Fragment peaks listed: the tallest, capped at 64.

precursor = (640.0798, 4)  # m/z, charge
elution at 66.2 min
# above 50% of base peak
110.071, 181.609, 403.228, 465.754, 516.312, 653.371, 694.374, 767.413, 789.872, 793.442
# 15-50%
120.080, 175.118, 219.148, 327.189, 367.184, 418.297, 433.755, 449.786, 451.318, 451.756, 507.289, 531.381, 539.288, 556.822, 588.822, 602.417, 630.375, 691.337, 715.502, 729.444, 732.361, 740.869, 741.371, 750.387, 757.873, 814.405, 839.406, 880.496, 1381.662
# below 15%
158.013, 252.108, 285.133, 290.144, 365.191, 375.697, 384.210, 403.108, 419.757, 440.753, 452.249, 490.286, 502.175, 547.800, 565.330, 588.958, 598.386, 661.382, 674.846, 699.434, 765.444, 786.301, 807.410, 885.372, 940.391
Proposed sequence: (+304.21)-M(+15.99)LEVHFVGDDDVLNHILDR
Chance of being right: 99%
Modified residues: a TMTpro tag on the N-terminus and oxidation on M1
Molecular formula: C106[13C]7H178N28[15N]2O35S
Theoretical neutral mass: 2556.2967 Da
Precursor mass error: -2.6 ppm
Intensity explained: 71%
Cleavages seen: 17 of 18
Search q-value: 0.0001
Protein match: Origin recognition complex subunit 2 (ORC2, Q13416)
Taxon: Homo sapiens
Measured neutral mass: 2556.290 Da
Residues the ladder does not order: G8-D9
Peaks accounted for:
175.118,y1
290.144,y2
403.228,y3
516.312,y4
653.371,y5
327.189,y5++
767.413,y6
384.210,y6++
880.496,y7
440.753,y7++
490.286,y8++
547.800,y9++
1381.662,y12
691.337,y12++
740.869,y13++
814.405,y14++
588.958,y15+++
452.249,b1
565.330,b2
694.374,b3
793.442,b4
465.754,b5++
539.288,b6++
588.822,b7++
674.846,b9++
732.361,b10++
789.872,b11++
839.406,b12++
750.387,y6-NH3
375.697,y6-NH3++
630.375,b3-CH4SO
729.444,b4-CH4SO
765.444,a4
252.108,int NH
285.133,int HF
365.191,int LNH
403.108,int GDDD
110.071,immonium H
120.080,immonium F
741.371,y13++ M+1

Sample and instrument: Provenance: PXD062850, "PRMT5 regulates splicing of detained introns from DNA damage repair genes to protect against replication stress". Organism of origin: Homo sapiens. Sample conditions: material: Merkel cell carcinoma cells. Enzyme used for proteolysis: trypsin. Acquired on Orbitrap Eclipse with HCD.